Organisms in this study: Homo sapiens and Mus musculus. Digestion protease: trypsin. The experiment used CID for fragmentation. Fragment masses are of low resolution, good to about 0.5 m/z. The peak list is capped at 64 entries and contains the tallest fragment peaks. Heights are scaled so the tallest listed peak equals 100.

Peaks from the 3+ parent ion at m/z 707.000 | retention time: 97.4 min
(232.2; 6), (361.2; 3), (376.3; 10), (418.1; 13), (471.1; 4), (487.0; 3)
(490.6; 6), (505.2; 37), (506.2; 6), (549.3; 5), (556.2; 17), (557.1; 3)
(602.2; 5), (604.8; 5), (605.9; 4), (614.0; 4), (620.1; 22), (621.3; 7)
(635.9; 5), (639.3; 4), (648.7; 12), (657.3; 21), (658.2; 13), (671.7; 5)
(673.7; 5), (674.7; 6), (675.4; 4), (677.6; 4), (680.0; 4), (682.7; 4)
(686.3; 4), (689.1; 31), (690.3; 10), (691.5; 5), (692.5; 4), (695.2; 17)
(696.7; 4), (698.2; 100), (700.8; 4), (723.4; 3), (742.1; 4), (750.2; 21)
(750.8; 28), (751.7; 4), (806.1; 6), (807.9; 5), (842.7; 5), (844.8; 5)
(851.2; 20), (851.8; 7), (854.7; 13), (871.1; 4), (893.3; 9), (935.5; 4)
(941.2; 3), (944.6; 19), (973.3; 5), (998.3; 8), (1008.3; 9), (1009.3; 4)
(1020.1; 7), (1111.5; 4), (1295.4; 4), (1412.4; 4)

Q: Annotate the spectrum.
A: 232.2 y2 | 361.2 y3 | 418.1 y4 | 505.2 y5 | 620.1 y6 | 893.3 y9 | 1008.3 y10 | 549.3 b3 | 723.4 b5 | 941.2 b7 | 998.3 b8 | 1111.5 b9 | 556.2 b9++ | 657.3 b11++ | 750.8 b13++ | 807.9 b14++ | 851.2 b15++ | 944.6 b17++ | 487.0 y5-H2O | 602.2 y6-H2O | 604.8 b10-H2O++ | 695.2 a5 | 648.7 b11-H2O++ or b11-NH3++ | 506.2 y5 M+1 | 1009.3 y10 M+1

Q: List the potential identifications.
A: [+229.1629]-ATFSSMSGLDSVSDSGEGR - firm

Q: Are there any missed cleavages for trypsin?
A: Missed sites: 0.

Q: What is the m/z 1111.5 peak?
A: That peak, m/z 1111.5, is b9: the first 9 residues (ATFSSMSGL), charge 1+.

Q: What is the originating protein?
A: LIM domain only 7 (Lmo7, A0AAQ4VMW3, Mus musculus), residues 1000 to 1018.